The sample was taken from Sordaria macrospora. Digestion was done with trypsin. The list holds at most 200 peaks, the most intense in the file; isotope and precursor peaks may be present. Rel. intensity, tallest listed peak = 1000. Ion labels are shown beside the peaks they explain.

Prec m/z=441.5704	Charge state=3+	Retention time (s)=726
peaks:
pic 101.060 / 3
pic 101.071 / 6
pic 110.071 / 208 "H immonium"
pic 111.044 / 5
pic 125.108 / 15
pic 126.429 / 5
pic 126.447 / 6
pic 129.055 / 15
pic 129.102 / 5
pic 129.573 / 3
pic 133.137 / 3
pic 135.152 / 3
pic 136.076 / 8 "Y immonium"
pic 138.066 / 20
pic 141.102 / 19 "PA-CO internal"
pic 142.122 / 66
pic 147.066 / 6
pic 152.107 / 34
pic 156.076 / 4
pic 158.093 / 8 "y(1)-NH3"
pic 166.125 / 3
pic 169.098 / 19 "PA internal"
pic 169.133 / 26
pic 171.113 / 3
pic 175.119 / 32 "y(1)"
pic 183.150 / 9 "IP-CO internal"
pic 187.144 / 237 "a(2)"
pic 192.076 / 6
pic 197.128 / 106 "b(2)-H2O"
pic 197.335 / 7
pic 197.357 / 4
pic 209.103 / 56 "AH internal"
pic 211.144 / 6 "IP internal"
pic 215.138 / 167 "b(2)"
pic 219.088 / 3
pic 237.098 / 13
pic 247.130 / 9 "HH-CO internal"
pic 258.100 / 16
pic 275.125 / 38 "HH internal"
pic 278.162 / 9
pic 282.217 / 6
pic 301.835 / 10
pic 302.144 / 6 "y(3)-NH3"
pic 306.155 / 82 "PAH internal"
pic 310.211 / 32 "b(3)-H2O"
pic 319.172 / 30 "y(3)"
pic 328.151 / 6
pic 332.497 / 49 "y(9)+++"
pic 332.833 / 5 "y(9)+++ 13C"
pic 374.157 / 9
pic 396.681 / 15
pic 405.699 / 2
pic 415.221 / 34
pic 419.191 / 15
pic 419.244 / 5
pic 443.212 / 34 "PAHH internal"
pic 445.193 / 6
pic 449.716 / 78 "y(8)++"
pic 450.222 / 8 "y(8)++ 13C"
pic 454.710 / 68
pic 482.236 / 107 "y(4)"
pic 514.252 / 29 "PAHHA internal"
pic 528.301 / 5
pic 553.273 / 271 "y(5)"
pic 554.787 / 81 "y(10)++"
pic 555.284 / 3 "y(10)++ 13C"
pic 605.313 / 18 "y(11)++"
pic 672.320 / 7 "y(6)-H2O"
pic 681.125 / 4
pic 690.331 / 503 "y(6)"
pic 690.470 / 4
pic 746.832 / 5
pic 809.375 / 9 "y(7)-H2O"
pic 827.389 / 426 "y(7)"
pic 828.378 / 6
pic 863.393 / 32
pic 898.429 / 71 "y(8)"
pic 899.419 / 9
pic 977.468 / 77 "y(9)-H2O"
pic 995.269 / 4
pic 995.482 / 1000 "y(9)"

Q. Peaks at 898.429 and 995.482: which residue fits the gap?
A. The spacing of 97.053 matches proline (P), whose residue mass is 97.053.

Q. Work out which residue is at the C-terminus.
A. R (arginine).

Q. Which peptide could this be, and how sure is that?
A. LTIPAHHAYGSR
ID confidence: confident